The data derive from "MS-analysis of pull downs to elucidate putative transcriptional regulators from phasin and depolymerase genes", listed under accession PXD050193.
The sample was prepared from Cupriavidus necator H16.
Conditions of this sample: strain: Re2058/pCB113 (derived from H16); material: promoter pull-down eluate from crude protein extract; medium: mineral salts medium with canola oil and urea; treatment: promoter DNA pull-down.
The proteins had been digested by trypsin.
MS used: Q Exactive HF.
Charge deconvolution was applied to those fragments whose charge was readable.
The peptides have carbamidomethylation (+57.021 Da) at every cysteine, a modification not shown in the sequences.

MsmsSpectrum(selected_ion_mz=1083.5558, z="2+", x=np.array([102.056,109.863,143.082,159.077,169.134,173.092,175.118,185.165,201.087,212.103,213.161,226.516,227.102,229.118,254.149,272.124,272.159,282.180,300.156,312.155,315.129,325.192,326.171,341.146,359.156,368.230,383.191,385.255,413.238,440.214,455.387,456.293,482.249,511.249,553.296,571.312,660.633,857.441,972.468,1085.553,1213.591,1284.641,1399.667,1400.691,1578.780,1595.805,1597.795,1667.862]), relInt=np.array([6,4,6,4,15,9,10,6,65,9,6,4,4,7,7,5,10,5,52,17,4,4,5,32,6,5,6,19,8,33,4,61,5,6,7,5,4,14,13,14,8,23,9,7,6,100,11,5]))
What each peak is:
175.118 y1 +R
385.255 y3 +PI
456.293 y4 +A
857.441 y8
972.468 y9 +D
1085.553 y10 +L
1284.641 y12 +AQ
1399.667 y13 +D
201.087 b2 +AE
300.156 b3 +V
413.238 b4 +L
571.312 b6 +SA
1595.805 b16
368.230 y3-NH3
553.296 b6-H2O
1578.780 b16-NH3
173.092 a2
272.159 a3
159.077 int SA
185.165 int VL-CO
213.161 int VL
229.118 int EV
282.180 int API
312.155 int PVD
315.129 int DAQ
359.156 int ATDA
383.191 int APVD
511.249 int PVDAQ
102.056 E immonium
Best hit: AEVLSAPVDAQLDNATDAPIR (confidence 99%)
Mods: none | Chemical formula: C92H152N26O34 | Calculated monoisotopic mass: 2165.0964 Da | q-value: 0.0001 | Protein's organism: Cupriavidus necator | Order taken from the database: A1-E2, S5-A6, P7-V8, A10-Q11, N14-T16, P19-I20